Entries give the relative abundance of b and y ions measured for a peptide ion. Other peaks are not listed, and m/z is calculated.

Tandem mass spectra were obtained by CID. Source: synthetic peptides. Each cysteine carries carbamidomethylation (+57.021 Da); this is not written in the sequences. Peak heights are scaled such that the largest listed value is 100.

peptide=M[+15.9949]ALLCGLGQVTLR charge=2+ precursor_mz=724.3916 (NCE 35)
219.080|9.2 b2
288.203|12.1 y2
332.164|36.2 b3
337.203|0.7 y6(2+)
389.251|31.2 y3
422.256|0.5 y8(2+)
445.248|17.4 b4
488.319|25.5 y4
502.271|5.6 y9(2+)
558.813|4.2 y10(2+)
605.279|19.0 b5
615.355|15.3 y11(2+)
616.378|19.2 y5
650.874|2.4 y12(2+)
662.300|9.7 b6
673.399|78.6 y6
775.384|32.6 b7
786.483|11.1 y7
832.406|8.1 b8
843.505|62.4 y8
960.464|15.0 b9
1003.535|100.0 y9
1059.533|29.7 b10
1116.619|67.9 y10
1160.580|12.3 b11
1229.703|12.0 y11
1273.664|13.1 b12
1300.741|2.9 y12

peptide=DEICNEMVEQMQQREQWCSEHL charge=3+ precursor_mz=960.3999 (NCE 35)
269.161|0.2 y2
323.137|0.4 y5(2+)
358.161|3.8 b3
398.203|0.4 y3
416.176|0.7 y6(2+)
480.206|0.1 y7(2+)
485.235|3.1 y4
518.192|5.1 b4
622.777|9.1 y9(2+)
632.234|1.5 b5
645.266|6.8 y5
686.807|6.1 y10(2+)
750.836|14.7 y11(2+)
761.277|8.6 b6
816.356|17.2 y12(2+)
831.345|11.1 y6
880.386|32.6 y13(2+)
892.318|4.0 b7
896.377|7.7 b14(2+)
944.907|46.2 y14(2+)
959.404|0.1 y7
991.386|4.7 b8
994.441|38.1 y15(2+)
1024.927|3.5 b16(2+)
1059.961|62.5 y16(2+)
1088.447|3.0 y8
1117.967|6.5 b17(2+)
1120.429|4.1 b9
1124.483|22.8 y17(2+)
1181.504|59.9 y18(2+)
1197.982|2.3 b18(2+)
1241.498|0.6 b19(2+)
1244.548|2.6 y9
1248.487|3.0 b10
1261.519|100.0 y19(2+)
1306.019|1.0 b20(2+)
1318.061|31.2 y20(2+)
1374.549|0.7 b21(2+)
1379.528|2.9 b11
1382.583|0.1 y21(2+)
1500.665|0.1 y11
1507.586|1.6 b12
1635.645|1.3 b13
1791.746|0.1 b14

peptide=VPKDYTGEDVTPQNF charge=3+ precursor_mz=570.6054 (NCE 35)
166.086|11.2 y1
197.128|2.9 b2
280.129|28.1 y2
302.160|0.2 b5(2+)
325.223|2.2 b3
381.195|1.4 b7(2+)
408.188|1.7 y3
440.250|9.1 b4
505.241|26.0 y4
552.764|79.5 b10(2+)
603.288|16.7 b11(2+)
603.314|16.7 b5
606.288|6.4 y5
704.361|10.5 b6
705.357|10.5 y6
715.844|51.3 b13(2+)
757.344|1.0 y13(2+)
761.383|12.8 b7
772.865|100.0 b14(2+)
805.870|2.3 y14(2+)
820.384|2.3 y7
890.425|0.9 b8
949.426|0.4 y8
1005.452|0.9 b9
1006.448|1.0 y9
1104.521|0.2 b10
1107.495|0.8 y10
1205.568|0.5 b11
1302.621|0.1 b12
1430.680|0.1 b13

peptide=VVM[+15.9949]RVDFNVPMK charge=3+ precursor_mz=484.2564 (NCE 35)
139.580|0.1 y2(2+)
147.113|0.4 y1
188.107|0.1 y3(2+)
199.144|6.3 b2
237.641|0.5 y4(2+)
251.644|0.7 b4(2+)
278.153|0.2 y2
301.178|1.3 b5(2+)
346.180|0.8 b3
358.692|3.8 b6(2+)
368.197|1.0 y6(2+)
375.206|5.8 y3
425.710|0.7 y7(2+)
432.226|1.3 b7(2+)
474.274|5.1 y4
475.244|6.1 y8(2+)
489.247|0.9 b8(2+)
502.281|1.2 b4
538.781|3.2 b9(2+)
553.295|3.6 y9(2+)
587.308|0.8 b10(2+)
588.317|2.6 y5
601.349|0.5 b5
626.812|100.0 y10(2+)
652.828|1.0 b11(2+)
676.347|26.2 y11(2+)
716.376|1.1 b6
735.386|3.8 y6
850.413|2.5 y7
863.444|0.6 b7
949.481|0.1 y8
977.487|0.7 b8
1076.556|0.2 b9

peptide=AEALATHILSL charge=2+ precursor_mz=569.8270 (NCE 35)
201.087|10.0 b2
219.134|43.9 y2
272.124|7.3 b3
332.218|5.4 y3
342.208|0.5 y6(2+)
377.727|0.1 y7(2+)
385.208|5.9 b4
404.222|3.6 b8(2+)
434.269|1.6 y8(2+)
445.302|4.1 y4
456.245|19.4 b5
460.764|10.1 b9(2+)
469.787|3.8 y9(2+)
504.280|49.8 b10(2+)
534.308|2.1 y10(2+)
557.293|2.9 b6
582.361|4.7 y5
683.409|20.4 y6
694.352|8.4 b7
754.446|19.3 y7
807.436|14.6 b8
867.530|5.2 y8
920.520|100.0 b9
938.567|9.3 y9
1007.552|16.5 b10

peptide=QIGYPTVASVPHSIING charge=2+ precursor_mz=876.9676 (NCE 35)
299.171|4.4 b3
303.166|3.9 y3
416.250|8.4 y4
462.235|19.4 b4
462.251|19.4 y9(2+)
503.282|1.6 y5
547.304|3.3 y11(2+)
559.287|4.7 b5
640.341|4.4 y6
646.354|100.0 y13(2+)
660.335|14.4 b6
669.346|3.8 b13(2+)
725.888|21.1 b14(2+)
737.394|60.3 y7
756.396|7.8 y15(2+)
759.404|22.8 b7
782.430|36.0 b15(2+)
830.441|41.5 b8
836.462|15.9 y8
839.452|49.1 b16(2+)
917.473|4.2 b9
923.495|17.9 y9
994.532|32.6 y10
1016.541|19.3 b10
1093.600|10.3 y11
1194.648|6.2 y12
1250.653|1.7 b12
1291.700|72.8 y13
1337.685|1.8 b13
1450.769|6.5 b14
1454.764|2.5 y14
1511.785|8.9 y15
1563.853|0.9 b15

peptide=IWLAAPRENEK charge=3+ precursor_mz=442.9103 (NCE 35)
147.113|0.1 y1
260.124|0.1 y4(2+)
276.155|0.1 y2
300.171|15.6 b2
386.701|0.5 y6(2+)
390.198|0.2 y3
413.255|1.8 b3
422.220|2.3 y7(2+)
457.738|8.7 y8(2+)
469.266|0.1 b8(2+)
484.292|0.3 b4
514.280|100.0 y9(2+)
519.241|0.1 y4
526.288|0.1 b9(2+)
555.329|0.1 b5
590.809|0.3 b10(2+)
607.320|23.3 y10(2+)
652.382|0.1 b6
675.342|0.1 y5
772.395|0.2 y6
808.483|0.1 b7
843.432|0.1 y7
914.469|0.1 y8
1051.568|0.1 b9

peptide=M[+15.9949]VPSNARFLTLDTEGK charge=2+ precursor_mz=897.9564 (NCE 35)
333.177|1.6 y3
344.164|0.6 b3
431.196|1.0 b4
434.225|20.7 y4
460.226|1.0 b8(2+)
512.271|2.3 y9(2+)
545.239|3.3 b5
549.251|10.5 y5
567.292|5.6 b10(2+)
590.322|2.0 y10(2+)
616.276|6.3 b6
625.841|4.2 y11(2+)
662.336|18.1 y6
681.348|8.7 b12(2+)
682.862|5.7 y12(2+)
726.378|9.3 y13(2+)
731.872|2.3 b13(2+)
763.383|19.9 y7
772.377|5.5 b7
774.904|100.0 y14(2+)
796.393|9.4 b14(2+)
824.439|10.1 y15(2+)
824.904|10.7 b15(2+)
876.467|60.4 y8
919.445|5.1 b8
1023.536|7.3 y9
1032.530|14.4 b9
1133.577|11.2 b10
1179.637|8.0 y10
1246.661|18.8 b11
1250.674|4.5 y11
1361.688|32.9 b12
1364.717|4.1 y12
1451.749|4.9 y13
1462.736|8.4 b13
1548.802|19.2 y14
1591.778|17.5 b14
1647.870|4.3 y15
1648.800|6.0 b15

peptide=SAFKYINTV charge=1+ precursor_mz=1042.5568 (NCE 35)
306.145|2.2 b3
333.177|0.5 y3
434.240|13.2 b4
446.261|0.6 y4
597.303|58.5 b5
609.324|4.3 y5
710.387|100.0 b6
737.419|19.3 y6
824.430|32.4 b7
884.488|22.9 y7
925.478|50.3 b8
955.525|0.8 y8

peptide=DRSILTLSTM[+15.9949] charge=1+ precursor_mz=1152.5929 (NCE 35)
354.133|0.1 y3
359.167|0.7 b3
467.217|0.3 y4
472.251|1.3 b4
568.265|2.1 y5
585.336|3.5 b5
681.349|0.8 y6
686.383|2.3 b6
794.433|0.8 y7
799.467|5.4 b7
881.465|1.1 y8
886.499|3.7 b8
987.547|21.1 b9
1037.566|100.0 y9

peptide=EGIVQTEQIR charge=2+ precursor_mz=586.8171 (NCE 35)
288.203|0.1 y2
323.680|0.1 y5(2+)
387.709|0.1 y6(2+)
399.224|13.7 b4
416.262|21.4 y3
522.296|0.6 y9(2+)
527.282|10.0 b5
545.304|30.3 y4
628.330|6.2 b6
646.352|100.0 y5
757.373|17.9 b7
774.410|91.6 y6
873.479|55.3 y7
885.431|3.5 b8
986.563|1.1 y8
998.515|8.1 b9
1043.584|0.1 y9

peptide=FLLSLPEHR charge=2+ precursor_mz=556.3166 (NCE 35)
175.119|1.7 y1
261.160|21.9 b2
269.640|1.8 y4(2+)
312.178|3.3 y2
326.182|2.7 y5(2+)
369.698|2.0 y6(2+)
374.244|6.6 b3
426.240|37.9 y7(2+)
441.220|1.5 y3
461.276|9.7 b4
469.261|0.4 b8(2+)
482.782|6.0 y8(2+)
538.273|100.0 y4
574.360|6.8 b5
651.357|17.7 y5
671.413|0.2 b6
738.389|43.4 y6
800.455|0.4 b7
851.473|34.1 y7
937.514|2.1 b8
964.557|0.9 y8